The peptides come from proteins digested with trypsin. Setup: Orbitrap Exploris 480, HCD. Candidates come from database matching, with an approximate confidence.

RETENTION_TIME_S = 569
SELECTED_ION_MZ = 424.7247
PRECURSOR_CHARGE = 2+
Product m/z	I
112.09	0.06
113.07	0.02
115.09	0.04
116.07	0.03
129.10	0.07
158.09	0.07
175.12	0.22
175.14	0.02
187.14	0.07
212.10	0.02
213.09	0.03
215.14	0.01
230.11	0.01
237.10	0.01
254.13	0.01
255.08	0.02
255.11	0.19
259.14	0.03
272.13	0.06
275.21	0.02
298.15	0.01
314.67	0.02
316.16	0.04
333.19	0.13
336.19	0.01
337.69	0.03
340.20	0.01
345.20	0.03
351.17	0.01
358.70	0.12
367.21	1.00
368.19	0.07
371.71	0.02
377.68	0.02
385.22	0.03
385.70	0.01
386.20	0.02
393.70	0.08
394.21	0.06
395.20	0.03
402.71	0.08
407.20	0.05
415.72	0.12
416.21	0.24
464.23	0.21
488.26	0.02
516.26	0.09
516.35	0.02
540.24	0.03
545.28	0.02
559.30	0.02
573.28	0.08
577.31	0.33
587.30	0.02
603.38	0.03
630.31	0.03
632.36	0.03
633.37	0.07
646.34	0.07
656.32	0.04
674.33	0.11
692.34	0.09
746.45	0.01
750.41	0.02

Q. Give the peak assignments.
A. 112.09 = imm R-NH3, 158.09 = y1-NH3, 175.12 = y1, 254.13 = b2-H2O, 255.11 = b2-NH3, 259.14 = y2-NH3, 272.13 = b2, 316.16 = y3-NH3, 333.19 = y3, 358.70 = y6-NH3 2+, 367.21 = y6 2+, 368.19 = b3-NH3, 385.22 = b3, 415.72 = precursor-H2O 2+, 416.21 = precursor-NH3 2+, 464.23 = y4, 488.26 = a4, 516.26 = b4, 559.30 = y5-H2O, 573.28 = b5, 577.31 = y5, 646.34 = a6, 656.32 = b6-H2O, 674.33 = b6

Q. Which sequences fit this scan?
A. DRLMGTR
Est. probability: 99%

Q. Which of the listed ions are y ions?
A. y1, y3, y4, y5 and y6.

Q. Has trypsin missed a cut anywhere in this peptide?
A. 1 missed, following R2.

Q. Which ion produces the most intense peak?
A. m/z 367.21: y6 2+, the last 6 residues (RLMGTR), charge 2+.